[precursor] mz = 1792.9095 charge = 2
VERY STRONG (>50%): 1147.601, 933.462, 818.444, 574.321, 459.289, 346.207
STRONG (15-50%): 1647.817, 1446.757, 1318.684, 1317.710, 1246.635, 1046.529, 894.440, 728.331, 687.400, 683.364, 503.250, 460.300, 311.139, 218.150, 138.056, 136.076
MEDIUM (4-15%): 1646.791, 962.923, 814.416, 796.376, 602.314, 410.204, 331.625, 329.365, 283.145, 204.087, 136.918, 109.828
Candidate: YFVSSGSIAVNADSSVQLLAEEAVTLDMLDLGAAK
Confidence: very likely
Other possibilities: nothing close
Formula: C157H254N38O55S
Mass error: +2.1 ppm
Explained intensity: 69%
Bonds covered: 13 of 34
Source protein: ATP synthase F(1) complex subunit delta, mitochondrial (ATP5F1D, P30049)
Protein positions: 97-131
Taxon: Homo sapiens
Residues whose order the peaks leave open: Y1-F2, S4-S7, I8-E21, A23-V24, T25-L26, G32-A33, A34-K35
Fragment assignments:
136.076 → Y immonium
218.150 → y2+
283.145 → a2+
311.139 → b2+
346.207 → y4+
410.204 → b3+
459.289 → y5+
574.321 → y6+
687.400 → y7+
728.331 → b7+
818.444 → y8+
894.440 → b9-H2O+
933.462 → y9+
1147.601 → y11+
1317.710 → y13+
1446.757 → y14+

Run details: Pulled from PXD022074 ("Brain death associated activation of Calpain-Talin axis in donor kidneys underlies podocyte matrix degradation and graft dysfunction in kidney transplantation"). This one is from Homo sapiens. Conditions of this sample: run type: fraction series; material: kidney cortex biopsy, pooled; fraction: gel slice 21. Protease: trypsin. Analysis was carried out on Q Exactive HF.